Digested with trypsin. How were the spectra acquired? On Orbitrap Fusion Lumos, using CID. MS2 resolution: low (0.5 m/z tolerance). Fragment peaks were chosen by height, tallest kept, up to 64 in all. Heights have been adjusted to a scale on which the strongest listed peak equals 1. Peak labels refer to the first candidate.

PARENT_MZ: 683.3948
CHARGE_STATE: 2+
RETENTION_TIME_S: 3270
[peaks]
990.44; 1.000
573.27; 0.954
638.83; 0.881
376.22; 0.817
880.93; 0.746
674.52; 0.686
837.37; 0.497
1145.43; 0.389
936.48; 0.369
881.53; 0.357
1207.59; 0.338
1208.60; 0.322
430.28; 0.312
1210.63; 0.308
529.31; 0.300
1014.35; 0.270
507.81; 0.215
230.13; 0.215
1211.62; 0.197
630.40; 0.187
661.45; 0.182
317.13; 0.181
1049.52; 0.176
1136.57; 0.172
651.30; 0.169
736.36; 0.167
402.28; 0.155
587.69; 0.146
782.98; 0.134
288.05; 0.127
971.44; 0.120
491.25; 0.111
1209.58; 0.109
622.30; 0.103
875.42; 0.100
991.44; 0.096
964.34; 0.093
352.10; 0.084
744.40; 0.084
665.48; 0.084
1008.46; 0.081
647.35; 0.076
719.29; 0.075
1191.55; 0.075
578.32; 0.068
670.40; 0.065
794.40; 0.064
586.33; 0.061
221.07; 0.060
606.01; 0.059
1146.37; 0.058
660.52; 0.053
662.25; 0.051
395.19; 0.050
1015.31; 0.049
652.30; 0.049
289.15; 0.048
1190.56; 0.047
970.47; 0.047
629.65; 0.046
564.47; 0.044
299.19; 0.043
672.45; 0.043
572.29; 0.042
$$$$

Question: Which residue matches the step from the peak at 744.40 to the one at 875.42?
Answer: The gap equals 131.02 and corresponds to methionine (M), which has a residue mass of 131.04.

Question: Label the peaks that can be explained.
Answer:
  376.22 y1
  491.25 y2
  622.30 y3
  736.36 y4
  837.37 y5
  936.48 y6
  1049.52 y7
  317.13 b1
  430.28 b2
  529.31 b3
  630.40 b4
  744.40 b5
  875.42 b6
  990.44 b7
  719.29 y4-17
  402.28 a2
  674.52 p-18^2
  991.44 b7 isotope

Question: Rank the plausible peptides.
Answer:
* [+229.1629]-SIVTNMDK[+229.1629], very high

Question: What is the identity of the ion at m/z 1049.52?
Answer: The identity of the m/z 1049.52 peak is y7: the last 7 residues (IVTNMDK), charge 1+.